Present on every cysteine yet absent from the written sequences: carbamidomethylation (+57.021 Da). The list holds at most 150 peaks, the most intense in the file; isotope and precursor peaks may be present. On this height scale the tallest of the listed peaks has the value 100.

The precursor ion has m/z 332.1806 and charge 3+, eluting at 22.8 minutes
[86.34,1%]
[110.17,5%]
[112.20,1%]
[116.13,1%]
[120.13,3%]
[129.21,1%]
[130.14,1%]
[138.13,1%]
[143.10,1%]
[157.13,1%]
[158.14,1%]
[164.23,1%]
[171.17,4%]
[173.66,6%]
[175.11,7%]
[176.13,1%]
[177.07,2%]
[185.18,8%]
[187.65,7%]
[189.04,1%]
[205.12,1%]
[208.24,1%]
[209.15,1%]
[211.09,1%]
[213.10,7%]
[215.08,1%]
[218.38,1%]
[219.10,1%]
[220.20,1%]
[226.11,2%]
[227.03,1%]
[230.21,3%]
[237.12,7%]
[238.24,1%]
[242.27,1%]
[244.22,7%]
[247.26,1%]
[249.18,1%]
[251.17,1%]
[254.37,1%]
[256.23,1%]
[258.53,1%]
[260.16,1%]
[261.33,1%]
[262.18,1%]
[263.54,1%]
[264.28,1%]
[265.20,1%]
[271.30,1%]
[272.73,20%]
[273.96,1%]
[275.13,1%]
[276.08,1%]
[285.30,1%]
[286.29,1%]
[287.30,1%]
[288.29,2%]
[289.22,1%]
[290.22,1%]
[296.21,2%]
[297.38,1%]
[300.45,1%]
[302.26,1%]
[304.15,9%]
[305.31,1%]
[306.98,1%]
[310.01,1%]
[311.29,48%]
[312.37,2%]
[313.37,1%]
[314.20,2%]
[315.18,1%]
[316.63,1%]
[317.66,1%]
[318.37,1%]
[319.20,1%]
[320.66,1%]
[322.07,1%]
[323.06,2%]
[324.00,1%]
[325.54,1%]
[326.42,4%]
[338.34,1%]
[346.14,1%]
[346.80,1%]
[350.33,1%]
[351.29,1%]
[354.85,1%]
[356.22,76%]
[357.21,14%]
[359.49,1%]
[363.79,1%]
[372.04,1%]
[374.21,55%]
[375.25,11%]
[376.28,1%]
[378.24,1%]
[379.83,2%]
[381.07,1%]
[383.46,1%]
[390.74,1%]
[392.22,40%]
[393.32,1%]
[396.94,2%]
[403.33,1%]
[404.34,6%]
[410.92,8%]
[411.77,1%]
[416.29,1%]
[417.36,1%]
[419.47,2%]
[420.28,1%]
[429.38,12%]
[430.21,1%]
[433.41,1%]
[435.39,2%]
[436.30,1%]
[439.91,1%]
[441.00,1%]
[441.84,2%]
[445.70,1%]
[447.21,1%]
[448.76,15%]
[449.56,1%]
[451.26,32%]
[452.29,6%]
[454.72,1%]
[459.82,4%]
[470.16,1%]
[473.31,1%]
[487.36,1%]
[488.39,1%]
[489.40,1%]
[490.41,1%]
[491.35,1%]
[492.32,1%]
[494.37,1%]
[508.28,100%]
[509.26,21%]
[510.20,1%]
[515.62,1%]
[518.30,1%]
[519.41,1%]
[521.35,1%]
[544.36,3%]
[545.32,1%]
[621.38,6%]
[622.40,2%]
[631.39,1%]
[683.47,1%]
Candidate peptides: {"HVHIGFER": 0.99}
Modifications: none
Chemical formula: C45H67N15O11
Precursor error: +5.5 ppm
Source protein: Uncharacterized protein Rv1290c (Rv1290c, P9WM35)
Location: 330-337
Organism: Mycobacterium tuberculosis
Precursor neutral mass: 993.520 Da
Order taken from the database: none
Annotation: 175.11 [y1], 304.15 [y2], 451.26 [y3], 508.28 [y4], 621.38 [y5], 311.29 [y5++], 379.83 [y6++], 429.38 [y7++], 237.12 [b2], 374.21 [b3], 187.65 [b3++], 244.22 [b4++], 544.36 [b5], 272.73 [b5++], 410.92 [b7++], 356.22 [b3-H2O], 120.13 [imm F], 357.21 [b3-H2O isotope], 375.25 [b3 isotope], 452.29 [y3 isotope], 509.26 [y4 isotope], 545.32 [b5 isotope], 622.40 [y5 isotope]

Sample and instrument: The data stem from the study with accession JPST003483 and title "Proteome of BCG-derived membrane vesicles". Sampled organism(s): Mycobacterium tuberculosis variant bovis BCG. Proteolysis was carried out with trypsin. Tandem mass spectra were obtained on LTQ Orbitrap Velos Pro. Fragment m/z values are accurate only to about 0.5.